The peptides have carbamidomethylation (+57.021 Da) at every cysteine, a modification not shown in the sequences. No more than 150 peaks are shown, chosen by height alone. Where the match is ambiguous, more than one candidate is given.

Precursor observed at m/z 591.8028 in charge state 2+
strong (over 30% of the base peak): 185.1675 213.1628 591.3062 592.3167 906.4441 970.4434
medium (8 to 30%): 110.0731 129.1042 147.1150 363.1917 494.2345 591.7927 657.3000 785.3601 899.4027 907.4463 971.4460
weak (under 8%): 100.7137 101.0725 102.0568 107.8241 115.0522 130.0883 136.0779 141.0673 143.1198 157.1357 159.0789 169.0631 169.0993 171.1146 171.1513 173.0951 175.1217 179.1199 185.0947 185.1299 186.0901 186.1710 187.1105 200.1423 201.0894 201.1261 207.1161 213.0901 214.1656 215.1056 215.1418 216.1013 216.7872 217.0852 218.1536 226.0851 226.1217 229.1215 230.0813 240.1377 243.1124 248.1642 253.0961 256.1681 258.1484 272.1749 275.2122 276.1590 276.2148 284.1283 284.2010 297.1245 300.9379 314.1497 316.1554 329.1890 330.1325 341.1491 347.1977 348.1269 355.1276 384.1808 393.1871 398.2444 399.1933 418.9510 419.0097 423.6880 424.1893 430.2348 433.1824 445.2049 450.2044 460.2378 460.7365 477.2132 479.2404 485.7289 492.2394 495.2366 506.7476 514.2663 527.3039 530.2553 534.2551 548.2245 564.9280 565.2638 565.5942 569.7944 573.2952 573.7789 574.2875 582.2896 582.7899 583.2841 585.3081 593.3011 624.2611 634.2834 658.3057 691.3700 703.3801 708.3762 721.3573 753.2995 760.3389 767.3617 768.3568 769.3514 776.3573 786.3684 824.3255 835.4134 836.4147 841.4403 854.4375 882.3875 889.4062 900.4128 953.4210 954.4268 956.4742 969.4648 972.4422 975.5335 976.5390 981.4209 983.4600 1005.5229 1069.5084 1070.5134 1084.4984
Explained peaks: 147.12 y1, 218.15 y2, 347.20 y3, 494.23 y4, 657.30 y5, 785.36 y6, 393.19 y6²⁺, 899.40 y7, 450.20 y7²⁺, 970.44 y8, 485.73 y8²⁺, 1069.51 y9, 213.16 b2, 284.20 b3, 398.24 b4, 129.10 y1-H2O, 130.09 y1-NH3, 200.14 y2-H2O, 201.13 y2-NH3, 329.19 y3-H2O, 430.23 y4-CH4SO, 593.30 y5-CH4SO, 721.36 y6-CH4SO, 384.18 y6-H2O²⁺, 906.44 y8-CH4SO, 953.42 y8-NH3, 477.21 y8-NH3²⁺, 185.17 a2, 583.28 p-NH3²⁺, 143.12 internal-VA-CO, 171.11 internal-VA, 173.10 internal-EA-CO, 186.09 internal-AN, 201.09 internal-EA, 243.11 internal-NQ, 314.15 internal-ANQ, 348.13 internal-M(ox)EA, 101.07 immonium Q, 102.06 immonium E, 136.08 immonium Y, 186.17 a2 M+1, 214.17 b2 M+1, 495.24 y4 M+1, 658.31 y5 M+1, 786.37 y6 M+1, 900.41 y7 M+1, 907.45 y8-CH4SO M+1, 954.43 y8-NH3 M+1, 971.45 y8 M+1, 972.44 y8 M+2, 1070.51 y9 M+1
Peptide: LVANQYM(ox)EAK, probability 99%
Mods: oxidation on M7
Molecular formula: C51H83N13O17S
Theoretical neutral mass: 1181.5751 Da
Explained intensity: 54%
Backbone bonds with an ion: 9 of 9
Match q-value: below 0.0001
Precursor neutral mass: 1181.591 Da
Order taken from the database: none

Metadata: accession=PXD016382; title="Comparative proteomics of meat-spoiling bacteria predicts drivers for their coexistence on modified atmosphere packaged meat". Recorded for this sample: material: bacterial cells; medium: meat simulation medium; time: exponential growth phase. Enzymatic digestion was performed using trypsin. Mass spectrometer: Q Exactive HF-X. Fragmentation method: HCD.